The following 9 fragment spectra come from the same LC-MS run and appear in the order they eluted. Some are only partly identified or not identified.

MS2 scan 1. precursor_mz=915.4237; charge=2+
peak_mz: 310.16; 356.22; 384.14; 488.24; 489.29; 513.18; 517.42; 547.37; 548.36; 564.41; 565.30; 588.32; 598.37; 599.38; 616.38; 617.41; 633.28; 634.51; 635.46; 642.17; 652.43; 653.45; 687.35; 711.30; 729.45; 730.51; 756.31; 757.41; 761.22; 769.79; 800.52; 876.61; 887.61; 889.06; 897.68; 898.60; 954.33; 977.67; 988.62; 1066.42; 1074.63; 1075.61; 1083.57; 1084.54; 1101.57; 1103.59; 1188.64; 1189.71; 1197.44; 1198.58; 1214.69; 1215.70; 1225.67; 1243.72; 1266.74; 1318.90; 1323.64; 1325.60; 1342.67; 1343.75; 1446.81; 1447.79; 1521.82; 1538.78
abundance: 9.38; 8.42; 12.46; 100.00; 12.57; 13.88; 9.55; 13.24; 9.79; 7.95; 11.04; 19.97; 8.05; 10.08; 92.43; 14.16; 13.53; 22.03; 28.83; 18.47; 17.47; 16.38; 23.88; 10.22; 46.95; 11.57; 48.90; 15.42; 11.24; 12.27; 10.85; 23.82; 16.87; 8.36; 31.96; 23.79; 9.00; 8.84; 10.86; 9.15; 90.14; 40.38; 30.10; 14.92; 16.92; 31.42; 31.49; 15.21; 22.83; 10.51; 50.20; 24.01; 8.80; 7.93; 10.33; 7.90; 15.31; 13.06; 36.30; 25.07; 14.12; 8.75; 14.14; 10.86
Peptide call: (cam)-YYEENPTFIQPESR
How sure: medium, 75%
Also possible: anything else [very low, 25%]
Marked peaks: 356.22 = a2, 384.14 = b2, 488.24 = y4, 489.29 = y4 isotope, 513.18 = b3, 598.37 = y5-H2O, 599.38 = y5-NH3, 616.38 = y5, 617.41 = y5 isotope, 642.17 = b4, 729.45 = y6, 730.51 = y6 isotope, 756.31 = b5, 757.41 = b5 isotope, 876.61 = y7, 954.33 = b7, 977.67 = y8, 1074.63 = y9, 1075.61 = y9 isotope, 1083.57 = b8-H2O, 1101.57 = b8, 1188.64 = y10, 1189.71 = y10 isotope, 1214.69 = b9, 1215.70 = b9 isotope, 1325.60 = b10-NH3, 1342.67 = b10, 1343.75 = b10 isotope, 1446.81 = y12, 1447.79 = y12 isotope

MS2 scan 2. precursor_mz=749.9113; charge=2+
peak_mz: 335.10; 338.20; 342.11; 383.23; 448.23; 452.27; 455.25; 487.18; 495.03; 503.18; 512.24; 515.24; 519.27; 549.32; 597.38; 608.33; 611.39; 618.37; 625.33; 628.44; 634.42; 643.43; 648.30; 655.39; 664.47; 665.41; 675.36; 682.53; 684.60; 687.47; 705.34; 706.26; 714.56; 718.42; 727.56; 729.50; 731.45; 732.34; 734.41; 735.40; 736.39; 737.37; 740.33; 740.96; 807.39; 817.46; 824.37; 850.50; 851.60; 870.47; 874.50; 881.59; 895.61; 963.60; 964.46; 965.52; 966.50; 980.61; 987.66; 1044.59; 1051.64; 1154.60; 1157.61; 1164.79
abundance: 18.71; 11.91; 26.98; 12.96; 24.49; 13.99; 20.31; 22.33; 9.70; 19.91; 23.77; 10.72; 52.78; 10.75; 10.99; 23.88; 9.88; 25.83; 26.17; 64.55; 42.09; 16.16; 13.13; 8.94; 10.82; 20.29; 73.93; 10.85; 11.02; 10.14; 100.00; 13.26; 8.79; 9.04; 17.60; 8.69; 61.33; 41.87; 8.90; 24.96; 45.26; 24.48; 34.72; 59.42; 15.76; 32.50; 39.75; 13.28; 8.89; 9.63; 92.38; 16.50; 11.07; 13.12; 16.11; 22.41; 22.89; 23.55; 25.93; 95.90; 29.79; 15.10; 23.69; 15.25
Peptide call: (cam)-VGQIGLGAAGVAIC(cam)R
How sure: low, 55%
Also possible: anything else [low, 45%]
Marked peaks: 335.10 = y2, 342.11 = b3, 448.23 = y3, 455.25 = b4, 512.24 = b5, 519.27 = y4, 597.38 = a6, 608.33 = b6-NH3, 618.37 = y5, 625.33 = b6, 643.43 = y13 2+, 664.47 = b7-H2O, 665.41 = b7-NH3, 675.36 = y6, 682.53 = b7, 735.40 = b8-H2O, 736.39 = b8-NH3, 737.37 = b8-NH3 isotope, 740.96 = prec-H2O 2+, 817.46 = y8, 824.37 = b9, 874.50 = y9, 881.59 = b10, 963.60 = b11-NH3, 980.61 = b11, 987.66 = y10, 1044.59 = y11, 1051.64 = b12, 1157.61 = y12, 1164.79 = b13

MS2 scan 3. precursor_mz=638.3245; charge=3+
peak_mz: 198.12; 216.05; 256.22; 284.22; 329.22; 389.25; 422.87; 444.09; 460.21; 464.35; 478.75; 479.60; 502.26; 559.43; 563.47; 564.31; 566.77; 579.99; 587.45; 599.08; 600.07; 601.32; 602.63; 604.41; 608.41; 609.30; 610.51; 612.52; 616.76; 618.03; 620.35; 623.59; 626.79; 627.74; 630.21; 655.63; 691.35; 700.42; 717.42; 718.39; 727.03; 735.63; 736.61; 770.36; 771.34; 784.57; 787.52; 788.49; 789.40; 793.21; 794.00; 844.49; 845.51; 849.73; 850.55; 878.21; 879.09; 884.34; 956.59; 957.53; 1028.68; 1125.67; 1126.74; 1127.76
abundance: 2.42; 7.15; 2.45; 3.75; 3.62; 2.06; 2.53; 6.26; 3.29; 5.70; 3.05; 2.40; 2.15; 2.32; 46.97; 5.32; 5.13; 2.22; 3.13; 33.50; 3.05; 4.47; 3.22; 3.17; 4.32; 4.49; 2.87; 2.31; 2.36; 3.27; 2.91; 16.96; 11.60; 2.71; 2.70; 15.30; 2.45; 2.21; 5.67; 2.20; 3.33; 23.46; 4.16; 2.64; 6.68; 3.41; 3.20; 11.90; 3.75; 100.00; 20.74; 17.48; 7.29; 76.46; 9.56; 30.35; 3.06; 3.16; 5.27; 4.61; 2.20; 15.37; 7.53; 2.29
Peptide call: (cam)-TGIDC(cam)LAPALGSVHGPYK
How sure: fairly high, 85%
Also possible: anything else [very low, 15%]
Modifications: carbamidomethylation on the N-terminus and carbamidomethylation on C5; Chemical formula: C84H133N23O26S; Theoretical neutral mass: 1911.9513 Da; Share of listed intensity explained: 71%; Bonds covered: 14 of 17
Marked peaks: 198.12 = b2-H2O, 216.05 = b2, 329.22 = b3, 389.25 = y3-H2O, 464.35 = y4, 563.47 = y11 2+, 599.08 = y12 2+, 601.32 = y5, 604.41 = b5, 655.63 = y13 2+, 700.42 = y6, 717.42 = b6, 718.39 = b6 isotope, 735.63 = y14 2+, 787.52 = y7, 788.49 = b7, 789.40 = b7 isotope, 793.21 = y15 2+, 844.49 = y8, 845.51 = y8 isotope, 849.73 = y16 2+, 878.21 = y17 2+, 956.59 = b9, 1028.68 = y10, 1125.67 = y11

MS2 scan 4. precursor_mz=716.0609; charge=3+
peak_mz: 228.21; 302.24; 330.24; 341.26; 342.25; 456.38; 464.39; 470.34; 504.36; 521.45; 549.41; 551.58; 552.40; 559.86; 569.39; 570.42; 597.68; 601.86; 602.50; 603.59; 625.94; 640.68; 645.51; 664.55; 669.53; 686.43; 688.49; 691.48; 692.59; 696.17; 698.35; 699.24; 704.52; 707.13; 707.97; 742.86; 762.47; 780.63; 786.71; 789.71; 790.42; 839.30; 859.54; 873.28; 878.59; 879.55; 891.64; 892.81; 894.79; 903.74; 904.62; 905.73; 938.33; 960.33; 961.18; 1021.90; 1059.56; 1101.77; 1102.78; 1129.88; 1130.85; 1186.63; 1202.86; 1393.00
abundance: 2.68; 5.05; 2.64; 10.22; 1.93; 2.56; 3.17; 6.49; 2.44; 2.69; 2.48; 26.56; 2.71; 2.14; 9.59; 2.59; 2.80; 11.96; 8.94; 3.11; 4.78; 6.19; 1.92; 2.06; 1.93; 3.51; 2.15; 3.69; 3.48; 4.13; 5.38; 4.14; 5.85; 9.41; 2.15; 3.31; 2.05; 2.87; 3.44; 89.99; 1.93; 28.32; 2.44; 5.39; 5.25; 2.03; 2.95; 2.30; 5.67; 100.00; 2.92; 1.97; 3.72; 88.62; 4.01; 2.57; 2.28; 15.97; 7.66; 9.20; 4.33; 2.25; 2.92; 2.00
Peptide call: NLIEVPMVGTTIPH(cam)EIIGR
How sure: very low, 30%
Also possible: anything else [medium, 70%]
Marked peaks: 228.21 = b2, 341.26 = b3, 470.34 = b4, 551.58 = b5-H2O, 597.68 = y10 2+, 789.71 = y14 2+, 839.30 = y15 2+, 903.74 = y16 2+, 960.33 = y17 2+

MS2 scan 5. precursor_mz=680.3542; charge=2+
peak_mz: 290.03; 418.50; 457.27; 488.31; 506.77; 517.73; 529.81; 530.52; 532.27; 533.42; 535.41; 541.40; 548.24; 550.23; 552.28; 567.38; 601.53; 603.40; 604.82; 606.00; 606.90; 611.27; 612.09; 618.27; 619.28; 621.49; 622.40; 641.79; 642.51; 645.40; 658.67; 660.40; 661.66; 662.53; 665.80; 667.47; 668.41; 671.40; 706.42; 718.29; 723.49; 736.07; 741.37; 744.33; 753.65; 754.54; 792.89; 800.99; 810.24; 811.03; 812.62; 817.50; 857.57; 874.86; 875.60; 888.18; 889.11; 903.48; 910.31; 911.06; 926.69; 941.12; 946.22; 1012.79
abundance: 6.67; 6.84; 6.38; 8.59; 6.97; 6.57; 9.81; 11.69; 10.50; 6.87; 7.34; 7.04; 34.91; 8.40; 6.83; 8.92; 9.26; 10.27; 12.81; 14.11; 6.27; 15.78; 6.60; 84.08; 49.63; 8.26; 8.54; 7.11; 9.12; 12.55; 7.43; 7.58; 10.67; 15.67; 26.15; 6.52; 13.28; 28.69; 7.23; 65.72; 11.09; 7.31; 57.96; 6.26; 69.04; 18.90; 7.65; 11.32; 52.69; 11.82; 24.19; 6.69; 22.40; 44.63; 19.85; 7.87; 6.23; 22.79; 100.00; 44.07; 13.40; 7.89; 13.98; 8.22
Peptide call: TELINAVAEASEL
How sure: high, 99%
Also possible: nothing close
Modifications: none; Chemical formula: C58H98N14O23; Theoretical neutral mass: 1358.6929 Da; Share of listed intensity explained: 23%; Bonds covered: 4 of 12
Marked peaks: 457.27 = b4, 548.24 = y5, 619.28 = y6, 671.40 = prec-H2O 2+, 718.29 = y7, 723.49 = b7-H2O, 741.37 = b7, 903.48 = y9

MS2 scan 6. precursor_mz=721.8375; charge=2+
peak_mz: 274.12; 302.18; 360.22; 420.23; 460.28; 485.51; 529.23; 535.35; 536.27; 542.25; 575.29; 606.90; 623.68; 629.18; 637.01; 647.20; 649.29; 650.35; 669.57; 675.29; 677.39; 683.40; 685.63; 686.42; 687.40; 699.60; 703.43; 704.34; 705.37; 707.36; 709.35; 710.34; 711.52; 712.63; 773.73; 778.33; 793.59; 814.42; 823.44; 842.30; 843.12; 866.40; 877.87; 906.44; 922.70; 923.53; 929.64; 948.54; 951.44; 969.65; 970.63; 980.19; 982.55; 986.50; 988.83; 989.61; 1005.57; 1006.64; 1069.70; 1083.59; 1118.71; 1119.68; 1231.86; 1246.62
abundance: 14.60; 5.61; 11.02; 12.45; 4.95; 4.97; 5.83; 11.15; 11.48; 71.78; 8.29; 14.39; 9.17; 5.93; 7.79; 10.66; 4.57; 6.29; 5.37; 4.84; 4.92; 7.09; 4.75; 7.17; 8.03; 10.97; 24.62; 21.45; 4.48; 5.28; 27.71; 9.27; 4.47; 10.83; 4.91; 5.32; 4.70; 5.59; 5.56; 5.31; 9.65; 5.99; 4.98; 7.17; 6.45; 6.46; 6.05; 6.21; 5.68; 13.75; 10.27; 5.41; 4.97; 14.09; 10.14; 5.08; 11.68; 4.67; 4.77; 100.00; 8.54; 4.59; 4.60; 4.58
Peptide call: (+26)-LGYPGDMYELMK
How sure: medium, 80%
Also possible: anything else [very low, 20%]
Marked peaks: 360.22 = b3, 542.25 = y9 2+, 623.68 = y10 2+, 629.18 = b6, 683.40 = y5, 814.42 = y6, 923.53 = b8, 929.64 = y7, 986.50 = y8, 1083.59 = y9, 1246.62 = y10

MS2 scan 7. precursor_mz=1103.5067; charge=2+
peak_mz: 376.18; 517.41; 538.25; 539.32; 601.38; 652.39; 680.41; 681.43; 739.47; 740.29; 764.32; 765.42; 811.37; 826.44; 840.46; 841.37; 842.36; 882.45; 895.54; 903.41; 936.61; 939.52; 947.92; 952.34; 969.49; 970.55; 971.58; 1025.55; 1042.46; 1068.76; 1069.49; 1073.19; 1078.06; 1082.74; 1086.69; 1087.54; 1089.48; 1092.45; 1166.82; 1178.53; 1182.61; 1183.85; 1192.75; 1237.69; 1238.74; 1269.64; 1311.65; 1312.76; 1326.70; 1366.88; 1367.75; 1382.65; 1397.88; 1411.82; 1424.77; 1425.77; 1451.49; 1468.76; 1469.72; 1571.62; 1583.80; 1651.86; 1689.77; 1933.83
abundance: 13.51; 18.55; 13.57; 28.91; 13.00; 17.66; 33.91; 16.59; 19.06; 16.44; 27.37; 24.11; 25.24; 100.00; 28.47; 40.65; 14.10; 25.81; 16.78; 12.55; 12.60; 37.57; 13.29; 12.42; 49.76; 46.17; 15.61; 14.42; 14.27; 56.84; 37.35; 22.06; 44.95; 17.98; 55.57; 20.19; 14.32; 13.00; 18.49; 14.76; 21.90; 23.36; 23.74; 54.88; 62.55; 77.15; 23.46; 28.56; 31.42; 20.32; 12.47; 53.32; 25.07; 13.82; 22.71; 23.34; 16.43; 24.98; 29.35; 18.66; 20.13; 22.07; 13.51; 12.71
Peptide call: (cam)-FIAETYLENVEC(cam)YNEVR
How sure: medium, 70%
Also possible: anything else [very low, 30%]
Marked peaks: 517.41 = y4, 601.38 = b5-H2O, 680.41 = y5, 681.43 = y5 isotope, 840.46 = y6, 895.54 = b7, 969.49 = y7, 1068.76 = y8, 1182.61 = y9, 1237.69 = b10, 1311.65 = y10, 1424.77 = y11, 1425.77 = y11 isotope, 1689.77 = b13

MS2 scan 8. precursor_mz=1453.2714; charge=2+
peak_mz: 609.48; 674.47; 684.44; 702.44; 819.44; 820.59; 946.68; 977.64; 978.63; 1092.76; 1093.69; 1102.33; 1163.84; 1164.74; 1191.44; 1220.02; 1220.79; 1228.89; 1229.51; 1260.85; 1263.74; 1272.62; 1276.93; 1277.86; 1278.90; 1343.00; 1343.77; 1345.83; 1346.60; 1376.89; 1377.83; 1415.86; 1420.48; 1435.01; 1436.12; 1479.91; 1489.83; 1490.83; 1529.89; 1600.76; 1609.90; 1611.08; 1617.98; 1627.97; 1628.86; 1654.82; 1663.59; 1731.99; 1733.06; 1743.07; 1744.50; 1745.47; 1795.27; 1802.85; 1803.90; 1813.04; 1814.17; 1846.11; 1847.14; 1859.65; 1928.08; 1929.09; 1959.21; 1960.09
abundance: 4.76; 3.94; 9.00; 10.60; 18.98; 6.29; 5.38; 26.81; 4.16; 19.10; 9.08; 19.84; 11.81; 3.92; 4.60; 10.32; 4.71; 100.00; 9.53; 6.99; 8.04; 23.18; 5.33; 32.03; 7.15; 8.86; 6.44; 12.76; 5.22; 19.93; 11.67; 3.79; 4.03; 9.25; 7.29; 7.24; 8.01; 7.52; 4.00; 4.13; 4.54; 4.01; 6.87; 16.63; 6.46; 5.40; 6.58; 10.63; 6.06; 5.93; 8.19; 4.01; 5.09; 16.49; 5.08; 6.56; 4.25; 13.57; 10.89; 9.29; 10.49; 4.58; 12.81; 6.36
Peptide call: LTFSPGVPFLNNQIVNADGTPIEAVYK via the M+1 peak
How sure: fairly high, 85%
Also possible: anything else [very low, 15%]
Modifications: none; Chemical formula: C134H206N32O40; Theoretical neutral mass: 2903.5069 Da; Share of listed intensity explained: 77%; Bonds covered: 16 of 26
Marked peaks: 609.48 = y5, 674.47 = a7, 684.44 = b7-H2O, 702.44 = b7, 819.44 = y7, 820.59 = y7 isotope, 946.68 = b9, 977.64 = y9, 978.63 = y9 isotope, 1092.76 = y10, 1093.69 = y10 isotope, 1102.33 = y20 2+, 1163.84 = y11, 1164.74 = y11 isotope, 1220.02 = y23-H2O 2+, 1228.89 = y23 2+, 1260.85 = y12-NH3, 1272.62 = y24 2+, 1277.86 = y12, 1278.90 = y12 isotope, 1345.83 = y25 2+, 1376.89 = y13, 1377.83 = y13 isotope, 1415.86 = b13, 1489.83 = y14, 1490.83 = y14 isotope, 1609.90 = b15-H2O, 1617.98 = y15, 1627.97 = b15, 1628.86 = b15 isotope, 1731.99 = y16, 1733.06 = y16 isotope, 1795.27 = b17-H2O, 1813.04 = b17, 1814.17 = b17 isotope, 1846.11 = y17, 1847.14 = y17 isotope, 1928.08 = b18, 1929.09 = b18 isotope, 1959.21 = y18, 1960.09 = y18 isotope

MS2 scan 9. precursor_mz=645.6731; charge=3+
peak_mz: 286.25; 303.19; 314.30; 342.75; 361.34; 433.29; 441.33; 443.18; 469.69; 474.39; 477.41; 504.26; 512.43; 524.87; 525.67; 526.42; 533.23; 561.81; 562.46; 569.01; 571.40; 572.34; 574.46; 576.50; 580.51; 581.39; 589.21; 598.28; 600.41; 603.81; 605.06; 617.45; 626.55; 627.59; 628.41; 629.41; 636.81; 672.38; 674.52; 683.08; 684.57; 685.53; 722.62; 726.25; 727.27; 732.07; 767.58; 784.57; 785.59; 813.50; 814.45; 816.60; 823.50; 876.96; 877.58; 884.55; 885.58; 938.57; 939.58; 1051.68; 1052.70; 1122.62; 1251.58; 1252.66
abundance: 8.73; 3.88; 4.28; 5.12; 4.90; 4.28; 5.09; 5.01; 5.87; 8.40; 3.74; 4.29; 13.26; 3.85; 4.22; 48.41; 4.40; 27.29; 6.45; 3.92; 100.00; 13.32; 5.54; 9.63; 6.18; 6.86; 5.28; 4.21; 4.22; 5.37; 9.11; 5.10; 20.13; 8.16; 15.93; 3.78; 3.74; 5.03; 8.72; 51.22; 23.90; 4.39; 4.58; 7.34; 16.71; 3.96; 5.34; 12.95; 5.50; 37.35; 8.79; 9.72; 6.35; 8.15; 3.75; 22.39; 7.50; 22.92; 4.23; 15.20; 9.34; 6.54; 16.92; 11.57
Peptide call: (cam)-FVEFFGPGIAELPLADR
How sure: medium, 70%
Also possible: anything else [very low, 30%]
Marked peaks: 286.25 = b2-H2O or y5 2+, 342.75 = y6 2+, 361.34 = y3, 433.29 = b3, 474.39 = y4, 526.42 = b9 2+, 561.81 = b10 2+, 571.40 = y5, 572.34 = y5 isotope, 576.50 = y11 2+, 580.51 = b4, 605.06 = y12 2+, 617.45 = b11-H2O 2+, 626.55 = b11 2+, 683.08 = b12 2+, 684.57 = y6, 685.53 = y6 isotope, 784.57 = b6, 785.59 = b6 isotope, 813.50 = y7, 814.45 = y7 isotope, 816.60 = y15 2+, 823.50 = b15 2+, 884.55 = y8, 885.58 = y8 isotope, 938.57 = b8, 939.58 = b8 isotope, 1051.68 = b9, 1052.70 = b9 isotope, 1122.62 = b10, 1251.58 = b11, 1252.66 = b11 isotope

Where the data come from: The sample comes from Bacillus subtilis subsp. subtilis str. 168. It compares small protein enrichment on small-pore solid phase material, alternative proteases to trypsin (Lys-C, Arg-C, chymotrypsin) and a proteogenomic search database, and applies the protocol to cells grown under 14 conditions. The sample: strain: 168 trp+; material: cells; extract: trypsin digest; method: LTQ Orbitrap Elite, CID. For digestion, trypsin was used. The experiment used CID for fragmentation. Fragment tolerance: 0.5 m/z.